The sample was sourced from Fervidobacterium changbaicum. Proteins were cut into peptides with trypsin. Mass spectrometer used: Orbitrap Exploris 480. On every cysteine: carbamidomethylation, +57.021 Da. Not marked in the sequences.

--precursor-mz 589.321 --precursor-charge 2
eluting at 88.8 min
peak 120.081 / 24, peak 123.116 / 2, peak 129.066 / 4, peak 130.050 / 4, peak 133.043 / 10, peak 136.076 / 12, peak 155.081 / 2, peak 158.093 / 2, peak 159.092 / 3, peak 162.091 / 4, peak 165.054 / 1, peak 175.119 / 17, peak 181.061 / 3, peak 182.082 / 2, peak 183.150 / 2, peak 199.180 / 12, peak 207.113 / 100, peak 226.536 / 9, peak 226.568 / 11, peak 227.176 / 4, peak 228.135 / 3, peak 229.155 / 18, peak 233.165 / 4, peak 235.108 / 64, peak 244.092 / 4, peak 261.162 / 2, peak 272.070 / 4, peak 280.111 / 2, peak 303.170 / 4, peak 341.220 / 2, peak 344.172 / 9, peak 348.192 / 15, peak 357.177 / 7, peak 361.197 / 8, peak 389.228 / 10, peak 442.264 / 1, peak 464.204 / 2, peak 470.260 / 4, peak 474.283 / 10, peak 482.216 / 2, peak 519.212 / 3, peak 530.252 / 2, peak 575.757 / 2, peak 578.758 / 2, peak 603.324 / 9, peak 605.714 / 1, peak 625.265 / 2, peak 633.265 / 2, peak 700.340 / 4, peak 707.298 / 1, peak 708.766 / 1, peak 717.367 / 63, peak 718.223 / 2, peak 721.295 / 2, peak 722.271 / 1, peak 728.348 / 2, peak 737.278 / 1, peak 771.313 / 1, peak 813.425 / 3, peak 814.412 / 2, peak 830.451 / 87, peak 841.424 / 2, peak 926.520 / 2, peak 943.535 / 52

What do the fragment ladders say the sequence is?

The precursor at m/z 589.321 with charge 2+ has a neutral mass of 1176.627 Da.

y-ion ladder, read starting at the C-terminus, from H2O plus a proton (19.018):
y1 175.119: +156.101 = R
y2 361.197: +186.078 = W
y3 474.283: +113.086 = L/I
y4 603.324: +129.041 = E
y5 717.367: +114.043 = N
y6 830.451: +113.084 = L/I
y7 943.535: +113.084 = L/I
Subtracting the last y ion from MH+: 234.10 = maybe A + Y, or F + S, or H + P; order not shown

b ions, from the N-terminus, starting at a proton (1.007):
b2 235.108: +234.101 = maybe A + Y, or F + S, or H + P; order not shown
b3 348.192: +113.084 = L/I

Partial sequence: [234.101 Da]LLNELWR. Leu and Ile weigh the same, so both are written L.

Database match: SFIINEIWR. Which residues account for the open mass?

234.101 Da is SF, whose residues add up to 234.100.
Its calculated mass is 1176.629 Da, and the precursor gives 1176.627.

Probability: 99%
Fragment matches: 207.113: a2; 830.451: y6; 235.108: b2; 717.367: y5; 943.535: y7; 120.081: imm(F); 175.119: y1; 348.192: b3; 199.180: int(II-CO); 474.283: y3; 603.324: y4; 344.172: y2-NH3; 361.197: y2; 357.177: int(INE); 700.340: y5-NH3; 227.176: int(II); 470.260: int(IINE); 244.092: int(NE); 233.165: int(FI-CO); 159.092: imm(W); 813.425: y6-NH3; 228.135: int(IN); 341.220: int(IIN); 261.162: int(FI); 158.093: y1-NH3